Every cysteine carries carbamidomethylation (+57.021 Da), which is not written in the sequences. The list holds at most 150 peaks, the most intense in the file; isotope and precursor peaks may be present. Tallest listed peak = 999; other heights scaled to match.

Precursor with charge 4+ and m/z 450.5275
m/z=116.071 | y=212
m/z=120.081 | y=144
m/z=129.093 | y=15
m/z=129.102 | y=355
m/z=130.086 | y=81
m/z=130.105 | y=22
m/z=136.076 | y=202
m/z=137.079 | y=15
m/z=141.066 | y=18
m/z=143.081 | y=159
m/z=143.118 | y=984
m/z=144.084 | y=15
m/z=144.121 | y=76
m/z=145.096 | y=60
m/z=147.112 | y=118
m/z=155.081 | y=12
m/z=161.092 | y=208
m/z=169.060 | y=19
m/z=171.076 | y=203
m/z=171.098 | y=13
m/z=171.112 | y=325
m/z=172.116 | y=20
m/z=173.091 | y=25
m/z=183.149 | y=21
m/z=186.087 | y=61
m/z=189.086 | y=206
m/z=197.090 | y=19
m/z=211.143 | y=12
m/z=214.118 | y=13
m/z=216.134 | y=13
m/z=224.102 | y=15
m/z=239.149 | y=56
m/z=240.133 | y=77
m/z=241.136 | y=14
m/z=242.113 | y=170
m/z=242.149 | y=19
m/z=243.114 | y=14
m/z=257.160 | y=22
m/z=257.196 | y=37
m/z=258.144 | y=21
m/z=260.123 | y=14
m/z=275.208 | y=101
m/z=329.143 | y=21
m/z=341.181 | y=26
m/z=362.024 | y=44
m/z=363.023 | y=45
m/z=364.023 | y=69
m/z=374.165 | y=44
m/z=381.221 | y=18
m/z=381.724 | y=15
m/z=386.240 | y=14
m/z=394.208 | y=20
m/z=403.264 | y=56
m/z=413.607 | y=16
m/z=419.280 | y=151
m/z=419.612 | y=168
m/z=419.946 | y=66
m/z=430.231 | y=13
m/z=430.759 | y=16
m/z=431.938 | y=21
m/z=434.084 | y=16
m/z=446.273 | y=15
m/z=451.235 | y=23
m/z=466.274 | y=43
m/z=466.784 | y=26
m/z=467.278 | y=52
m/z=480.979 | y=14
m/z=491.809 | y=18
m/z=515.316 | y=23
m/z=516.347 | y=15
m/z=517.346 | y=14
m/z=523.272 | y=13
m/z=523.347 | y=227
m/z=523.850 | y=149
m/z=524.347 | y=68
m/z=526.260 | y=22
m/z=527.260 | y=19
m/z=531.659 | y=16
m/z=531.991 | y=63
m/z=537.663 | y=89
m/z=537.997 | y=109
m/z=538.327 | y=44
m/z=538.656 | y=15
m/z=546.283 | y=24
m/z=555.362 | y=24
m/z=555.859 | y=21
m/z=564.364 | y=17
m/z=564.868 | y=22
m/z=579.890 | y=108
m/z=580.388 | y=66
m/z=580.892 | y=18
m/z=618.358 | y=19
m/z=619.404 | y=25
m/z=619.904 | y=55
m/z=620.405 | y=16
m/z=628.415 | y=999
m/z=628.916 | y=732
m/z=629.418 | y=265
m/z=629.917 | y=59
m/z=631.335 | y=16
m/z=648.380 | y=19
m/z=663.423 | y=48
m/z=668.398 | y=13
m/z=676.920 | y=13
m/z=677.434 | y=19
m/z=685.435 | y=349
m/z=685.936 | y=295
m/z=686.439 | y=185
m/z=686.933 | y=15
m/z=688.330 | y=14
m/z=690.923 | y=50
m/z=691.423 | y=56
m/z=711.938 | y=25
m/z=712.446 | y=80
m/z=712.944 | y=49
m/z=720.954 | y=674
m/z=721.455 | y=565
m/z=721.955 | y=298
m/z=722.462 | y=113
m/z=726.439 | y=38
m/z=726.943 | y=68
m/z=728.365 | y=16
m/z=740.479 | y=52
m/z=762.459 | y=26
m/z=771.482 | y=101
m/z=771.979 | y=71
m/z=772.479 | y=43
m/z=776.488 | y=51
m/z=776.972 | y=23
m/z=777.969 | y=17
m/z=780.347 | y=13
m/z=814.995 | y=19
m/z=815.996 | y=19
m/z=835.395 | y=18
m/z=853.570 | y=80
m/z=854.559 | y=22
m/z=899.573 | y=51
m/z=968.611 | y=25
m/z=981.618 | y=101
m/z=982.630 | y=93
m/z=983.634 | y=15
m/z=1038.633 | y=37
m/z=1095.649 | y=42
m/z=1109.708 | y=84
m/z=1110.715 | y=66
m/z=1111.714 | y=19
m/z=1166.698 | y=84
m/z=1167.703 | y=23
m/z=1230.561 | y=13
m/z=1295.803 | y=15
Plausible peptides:
1) AVSTANPLLRIFIQKK 0.99
PTMs: none
Molecular formula: C83H143N23O21
Theoretical neutral mass: 1798.0829 Da
Matched intensity: 76%
Source protein: Partitioning defective 6 homolog beta (PARD6B, Q9BYG5)
Residues: 81-96
Taxon: Homo sapiens
Measured neutral mass: 1798.081 Da
Order taken from the database: A1-V2, L9-I11
Fragment assignments: immonium F = 120.081; y1-H2O = 129.102; y1-NH3 = 130.086; y1-H2O isotope = 130.105; a2 = 143.118; a2 isotope = 144.121; internal TA-CO = 145.096; y1 = 147.112; internal TA-H2O = 155.081; internal ST-CO = 161.092; internal ST-H2O = 171.076; b2 = 171.112; b2 isotope = 172.116; internal TA = 173.091; internal PL-CO = 183.149; internal AN = 186.087; internal ST = 189.086; internal PL = 211.143; b3-H2O = 240.133; b3-H2O isotope = 241.136; internal STA-H2O = 242.113; internal IQ = 242.149; internal STA-H2O isotope = 243.114; internal QK = 257.160; y2-H2O = 257.196; b3 = 258.144; internal STA = 260.123; y2 = 275.208; b4-H2O = 341.181; internal STAN = 374.165; y3-NH3 = 386.240; y3 = 403.264; y10 3+ = 419.280; y10 3+ isotope = 419.612; y10 3+ 2nd isotope = 419.946; b5 = 430.231; p-NH3 4+ = 446.273; y4 = 516.347; y8 2+ = 523.347; y8 2+ isotope = 523.850; y8 2+ 2nd isotope = 524.347; b6-H2O = 526.260; y9 2+ = 579.890; y9 2+ isotope = 580.388; y9 2+ 2nd isotope = 580.892; y10-NH3 2+ = 619.904; y10-NH3 2+ isotope = 620.405; y10 2+ = 628.415; y10 2+ isotope = 628.916; y10 2+ 2nd isotope = 629.418; y10 2+ 3rd isotope = 629.917; y5 = 663.423; y11-NH3 2+ = 676.920; y11 2+ = 685.435; y11 2+ isotope = 685.936; y11 2+ 2nd isotope = 686.439; y12-NH3 2+ = 712.446; y12-NH3 2+ isotope = 712.944; y12 2+ = 720.954; y12 2+ isotope = 721.455; y12 2+ 2nd isotope = 721.955; y12 2+ 3rd isotope = 722.462; internal PLLRIF = 740.479; y13 2+ = 771.482; y13 2+ isotope = 771.979; y13 2+ 2nd isotope = 772.479; y14 2+ = 814.995

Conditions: Organism(s): Homo sapiens. Proteolytic enzyme: trypsin. The fragmentation method was HCD.